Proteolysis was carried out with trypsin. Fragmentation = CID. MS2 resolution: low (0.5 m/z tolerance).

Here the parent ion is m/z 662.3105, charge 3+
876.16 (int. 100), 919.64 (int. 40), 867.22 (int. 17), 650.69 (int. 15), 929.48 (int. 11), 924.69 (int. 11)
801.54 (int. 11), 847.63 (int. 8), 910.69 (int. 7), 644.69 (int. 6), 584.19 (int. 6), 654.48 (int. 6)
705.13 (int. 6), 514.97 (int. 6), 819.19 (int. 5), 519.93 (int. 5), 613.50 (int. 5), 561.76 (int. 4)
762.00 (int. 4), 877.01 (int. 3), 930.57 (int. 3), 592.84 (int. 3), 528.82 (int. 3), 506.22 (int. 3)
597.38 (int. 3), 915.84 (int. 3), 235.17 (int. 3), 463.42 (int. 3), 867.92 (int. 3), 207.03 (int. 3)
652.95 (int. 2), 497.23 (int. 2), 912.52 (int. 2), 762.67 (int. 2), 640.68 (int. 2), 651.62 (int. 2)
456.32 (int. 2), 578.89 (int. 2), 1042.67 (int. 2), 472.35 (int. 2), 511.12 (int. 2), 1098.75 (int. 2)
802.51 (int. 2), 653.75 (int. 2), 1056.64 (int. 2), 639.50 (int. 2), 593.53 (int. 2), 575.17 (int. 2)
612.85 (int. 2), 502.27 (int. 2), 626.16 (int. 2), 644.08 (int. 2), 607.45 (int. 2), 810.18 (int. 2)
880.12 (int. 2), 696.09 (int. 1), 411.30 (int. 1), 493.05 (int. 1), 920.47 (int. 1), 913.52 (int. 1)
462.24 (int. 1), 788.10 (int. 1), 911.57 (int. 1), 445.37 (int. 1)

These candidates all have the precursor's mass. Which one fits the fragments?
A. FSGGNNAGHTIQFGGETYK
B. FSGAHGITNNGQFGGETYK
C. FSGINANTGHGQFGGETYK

Final answer: A, FSGGNNAGHTIQFGGETYK.

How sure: firm, 99%
Peak assignments: [(876.16, "y17^2+"), (919.64, "y18^2+"), (867.22, "y17-H2O^2+"), (929.48, "y8"), (801.54, "y7"), (847.63, "y16^2+"), (654.48, "y6"), (819.19, "y15^2+"), (762.00, "y14^2+"), (930.57, "y8 isotope"), (592.84, "b12^2+"), (528.82, "b11^2+"), (597.38, "y5"), (235.17, "b2"), (912.52, "y8-NH3"), (1042.67, "y9"), (472.35, "b10^2+"), (802.51, "y7 isotope"), (913.52, "y8-NH3 isotope")]